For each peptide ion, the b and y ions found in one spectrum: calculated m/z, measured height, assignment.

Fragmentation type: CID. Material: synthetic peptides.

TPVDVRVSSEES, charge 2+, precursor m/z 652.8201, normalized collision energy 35
199.108, 4.00 b2+
235.092, 4.00 y2+
298.176, 9.00 b3+
364.135, 1.00 y3+
413.203, 15.00 b4+
427.740, 2.00 b8++
451.167, 6.00 y4+
471.256, 3.00 b9++
504.236, 1.00 y9++
512.271, 7.00 b5+
535.777, 17.00 b10++
538.199, 5.00 y5+
553.770, 5.00 y10++
600.299, 100.00 b11++
602.296, 30.00 y11++
637.268, 7.00 y6+
668.373, 11.00 b6+
767.441, 17.00 b7+
793.369, 23.00 y7+
854.473, 30.00 b8+
892.437, 22.00 y8+
941.505, 11.00 b9+
1007.464, 33.01 y9+
1070.548, 27.00 b10+
1106.532, 18.99 y10+
1199.590, 2.00 b11+
1203.585, 1.00 y11+

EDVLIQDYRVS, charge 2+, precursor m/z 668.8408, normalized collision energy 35
205.118, 2.00 y2+
245.077, 4.00 b2+
344.145, 12.00 b3+
361.219, 12.00 y3+
440.730, 4.00 y7++
457.229, 16.00 b4+
497.272, 5.00 y8++
524.283, 22.00 y4+
546.806, 5.00 y9++
566.785, 41.99 b9++
570.313, 29.00 b5+
616.320, 52.98 b10++
639.310, 27.00 y5+
698.372, 6.00 b6+
767.368, 100.00 y6+
813.399, 7.00 b7+
880.452, 41.99 y7+
976.462, 8.00 b8+
993.536, 17.00 y8+
1092.605, 3.00 y9+
1132.563, 18.99 b9+

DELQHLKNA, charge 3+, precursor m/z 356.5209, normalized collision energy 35
245.077, 18.01 b2+
291.672, 4.00 y5++
312.143, 5.00 b5++
332.193, 2.00 y3+
412.243, 100.00 y7++
445.277, 4.00 y4+
476.764, 2.00 y8++
489.754, 2.00 b8++
582.336, 3.00 y5+

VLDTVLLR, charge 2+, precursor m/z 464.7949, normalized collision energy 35
175.119, 6.00 y1+
213.160, 32.01 b2+
288.203, 11.00 y2+
328.187, 12.00 b3+
358.719, 1.00 y6++
401.287, 36.01 y3+
415.261, 4.00 y7++
429.234, 10.00 b4+
500.355, 14.00 y4+
528.303, 18.99 b5+
601.403, 16.00 y5+
641.387, 6.00 b6+
716.430, 100.00 y6+
754.471, 5.00 b7+
829.514, 5.00 y7+

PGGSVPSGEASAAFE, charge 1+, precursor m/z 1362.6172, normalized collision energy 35
495.256, 1.00 b6+
582.288, 8.00 b7+
768.352, 6.00 b9+
781.336, 1.00 y8+
839.389, 11.00 b10+
926.421, 5.00 b11+
965.421, 100.00 y10+
997.458, 10.00 b12+
1064.490, 8.00 y11+
1068.496, 20.00 b13+
1151.521, 1.00 y12+
1208.543, 3.00 y13+
1215.564, 26.00 b14+
1265.564, 2.00 y14+

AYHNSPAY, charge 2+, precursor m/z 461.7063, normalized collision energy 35
182.081, 47.00 y1+
253.118, 4.00 y2+
335.651, 3.00 b6++
350.171, 13.00 y3+
371.169, 13.00 b7++
372.167, 2.00 b3+
437.203, 2.00 y4+
486.210, 1.00 b4+
551.246, 1.00 y5+
573.242, 15.00 b5+
670.294, 5.00 b6+
688.305, 1.00 y6+
741.331, 100.00 b7+

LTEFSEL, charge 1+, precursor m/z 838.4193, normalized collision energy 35
344.182, 4.54 b3+
348.177, 4.54 y3+
491.250, 17.04 b4+
495.245, 14.77 y4+
578.282, 22.73 b5+
624.288, 17.04 y5+
707.325, 100.00 b6+
725.335, 10.23 y6+